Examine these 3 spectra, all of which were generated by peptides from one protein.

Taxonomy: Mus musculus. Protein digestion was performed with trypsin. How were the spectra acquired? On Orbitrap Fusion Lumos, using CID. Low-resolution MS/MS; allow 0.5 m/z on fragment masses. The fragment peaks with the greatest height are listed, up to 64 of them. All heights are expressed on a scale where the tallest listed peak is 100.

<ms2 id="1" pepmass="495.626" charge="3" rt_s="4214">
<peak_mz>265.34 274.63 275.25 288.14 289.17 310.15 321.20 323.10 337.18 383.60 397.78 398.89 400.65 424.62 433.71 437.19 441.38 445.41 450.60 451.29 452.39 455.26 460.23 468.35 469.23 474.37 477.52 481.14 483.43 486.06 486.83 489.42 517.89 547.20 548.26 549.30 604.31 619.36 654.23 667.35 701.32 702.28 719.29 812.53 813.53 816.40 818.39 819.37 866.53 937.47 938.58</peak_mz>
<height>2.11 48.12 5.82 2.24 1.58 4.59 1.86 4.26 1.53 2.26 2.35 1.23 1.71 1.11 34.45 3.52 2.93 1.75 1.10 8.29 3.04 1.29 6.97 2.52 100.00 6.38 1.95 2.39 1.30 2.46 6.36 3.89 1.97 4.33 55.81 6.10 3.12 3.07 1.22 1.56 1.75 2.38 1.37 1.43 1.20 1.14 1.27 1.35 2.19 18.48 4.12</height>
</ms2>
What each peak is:
469.23 → b_6++
548.26 → y_2
274.63 → y_2++
433.71 → b_5++
937.47 → b_6
451.29 → y_1
460.23 → b_6-H2O++
549.30 → y_2 13C
310.15 → y_3++
547.20 → y_7++
938.58 → b_6 13C
604.31 → b_3
619.36 → y_3
452.39 → y_1 13C
441.38 → y_5++
383.60 → y_4++
866.53 → b_5
Possible peptides:
1. (tmtpro)-SLVDM(ox)APK(tmtpro) (confident)

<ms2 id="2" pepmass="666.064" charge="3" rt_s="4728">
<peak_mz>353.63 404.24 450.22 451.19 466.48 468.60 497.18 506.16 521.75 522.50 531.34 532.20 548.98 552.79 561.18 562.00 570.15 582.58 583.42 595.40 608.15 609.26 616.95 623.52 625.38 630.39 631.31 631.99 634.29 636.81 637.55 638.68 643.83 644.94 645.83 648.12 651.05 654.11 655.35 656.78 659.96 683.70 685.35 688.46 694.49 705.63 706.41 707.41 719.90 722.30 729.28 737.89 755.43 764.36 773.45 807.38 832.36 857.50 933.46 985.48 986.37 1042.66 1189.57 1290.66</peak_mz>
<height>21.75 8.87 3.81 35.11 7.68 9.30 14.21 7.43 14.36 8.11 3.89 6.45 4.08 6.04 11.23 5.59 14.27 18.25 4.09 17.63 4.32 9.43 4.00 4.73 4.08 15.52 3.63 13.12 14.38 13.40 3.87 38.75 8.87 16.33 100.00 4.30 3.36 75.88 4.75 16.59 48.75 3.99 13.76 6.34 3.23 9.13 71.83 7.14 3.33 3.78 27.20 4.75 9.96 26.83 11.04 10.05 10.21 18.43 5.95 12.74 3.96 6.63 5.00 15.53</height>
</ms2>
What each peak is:
645.83 → b_9++
706.41 → y_4
659.96 → p-H2O+++
451.19 → y_1
764.36 → b_12-H2O++
353.63 → y_4++
857.50 → b_5
595.40 → b_8++
1290.66 → b_9
630.39 → b_3
634.29 → y_9++
521.75 → b_7++
570.15 → y_8++
497.18 → y_7-H2O++
685.35 → b_10-H2O++
636.81 → b_9-H2O++
985.48 → b_6
561.18 → y_8-H2O++
773.45 → b_12++
807.38 → y_5
609.26 → y_3
404.24 → y_5++
506.16 → y_7++
707.41 → y_4 13C
1042.66 → b_7
1189.57 → b_8
737.89 → b_11++
625.38 → y_9-H2O++
683.70 → y_10++
986.37 → b_6 13C
531.34 → b_2
631.31 → b_3 13C
694.49 → b_10++
Possible peptides:
1. (tmtpro)-LIVVQQGM(ox)TPSAK(tmtpro) (confident)

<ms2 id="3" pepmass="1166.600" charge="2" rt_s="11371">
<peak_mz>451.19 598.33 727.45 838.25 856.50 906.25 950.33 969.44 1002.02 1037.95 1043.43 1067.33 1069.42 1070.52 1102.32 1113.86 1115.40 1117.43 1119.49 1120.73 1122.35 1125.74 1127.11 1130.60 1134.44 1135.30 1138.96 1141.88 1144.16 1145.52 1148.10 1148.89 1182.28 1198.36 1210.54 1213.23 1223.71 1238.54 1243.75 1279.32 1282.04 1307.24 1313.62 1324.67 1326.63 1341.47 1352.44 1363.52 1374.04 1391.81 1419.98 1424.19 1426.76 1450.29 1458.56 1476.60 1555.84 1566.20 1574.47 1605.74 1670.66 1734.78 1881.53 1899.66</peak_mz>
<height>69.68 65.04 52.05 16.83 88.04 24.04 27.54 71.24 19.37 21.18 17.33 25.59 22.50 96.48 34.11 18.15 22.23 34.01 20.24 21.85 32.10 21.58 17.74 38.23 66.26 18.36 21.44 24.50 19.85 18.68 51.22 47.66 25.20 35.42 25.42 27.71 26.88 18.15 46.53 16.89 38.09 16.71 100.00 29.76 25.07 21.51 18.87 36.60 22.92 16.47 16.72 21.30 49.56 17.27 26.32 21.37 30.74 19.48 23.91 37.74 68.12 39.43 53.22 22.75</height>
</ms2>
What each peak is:
1313.62 → y_8
1070.52 → y_6
856.50 → y_4
969.44 → y_5
451.19 → y_1
1670.66 → y_11
1134.44 → b_10
598.33 → y_2
727.45 → y_3
1426.76 → y_9
1734.78 → b_15
1605.74 → b_14
1363.52 → b_12
1198.36 → y_7
1555.84 → y_10
950.33 → y_13++
1458.56 → b_13-H2O
906.25 → b_8
1899.66 → y_13
1476.60 → b_13
1135.30 → b_10 13C
838.25 → y_4-H2O
Possible peptides:
1. GYLVTQDELDQTLEEFK(tmtpro) (confident)

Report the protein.
DNA-directed RNA polymerases I, II, and III subunit RPABC1 (Polr2e, Q80UW8).

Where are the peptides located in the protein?
GYLVTQDELDQTLEEFK (25-41), LIVVQQGMTPSAK (103-115), SLVDMAPK (117-124).

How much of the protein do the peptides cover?
38/210 residues (18%).